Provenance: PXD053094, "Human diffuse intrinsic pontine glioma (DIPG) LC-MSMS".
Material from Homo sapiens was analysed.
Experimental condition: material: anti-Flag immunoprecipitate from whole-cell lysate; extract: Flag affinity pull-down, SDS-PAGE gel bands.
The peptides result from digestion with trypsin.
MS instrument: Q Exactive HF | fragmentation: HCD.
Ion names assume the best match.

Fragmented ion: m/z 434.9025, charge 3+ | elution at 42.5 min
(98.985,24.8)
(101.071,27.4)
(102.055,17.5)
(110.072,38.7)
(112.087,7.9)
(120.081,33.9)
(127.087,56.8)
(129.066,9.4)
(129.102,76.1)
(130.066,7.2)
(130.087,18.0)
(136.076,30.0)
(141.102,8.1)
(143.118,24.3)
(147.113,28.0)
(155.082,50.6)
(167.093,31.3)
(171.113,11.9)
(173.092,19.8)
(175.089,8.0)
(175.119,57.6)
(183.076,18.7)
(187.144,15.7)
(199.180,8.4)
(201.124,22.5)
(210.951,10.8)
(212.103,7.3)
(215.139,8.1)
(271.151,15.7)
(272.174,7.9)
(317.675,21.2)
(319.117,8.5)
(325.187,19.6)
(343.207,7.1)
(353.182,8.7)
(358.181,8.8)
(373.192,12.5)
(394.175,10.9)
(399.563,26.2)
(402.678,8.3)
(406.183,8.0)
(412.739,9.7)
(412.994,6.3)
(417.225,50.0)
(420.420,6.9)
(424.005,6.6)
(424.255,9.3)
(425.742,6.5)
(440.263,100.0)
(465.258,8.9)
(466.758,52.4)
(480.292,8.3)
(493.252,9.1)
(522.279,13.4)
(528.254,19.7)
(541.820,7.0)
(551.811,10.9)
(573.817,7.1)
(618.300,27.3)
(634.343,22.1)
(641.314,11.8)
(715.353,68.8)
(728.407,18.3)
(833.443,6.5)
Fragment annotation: y1 +R = 175.119, y3 +PA = 343.207, y4 +P = 440.263, y5 +H[+57.0215] = 634.343, y5++ = 317.675, y7 +AQ = 833.443, y7++ = 417.225, y8++ +V = 466.758, y10++ +GL = 551.811, y6-NH3++ = 373.192, b2-H2O = 183.076, b4-H2O = 353.182, a1 = 102.055, a2 = 173.092, internal VAQH[+57.0215] = 493.252, imm Q = 101.071, imm H = 110.072, imm R-NH3 = 112.087
Assignment: EAGLVAQH[+57.0215]PPAR
Assignment confidence: 90%
Calculated mass: 1301.6840 Da
Intensity explained: 37%
Backbone bonds with an ion: 7 of 11
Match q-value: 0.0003
Species: Homo sapiens
Measured neutral mass: 1301.686 Da
Order not fixed by the main ion series: E1-A2, G3-L4, A6-Q7, P10-A11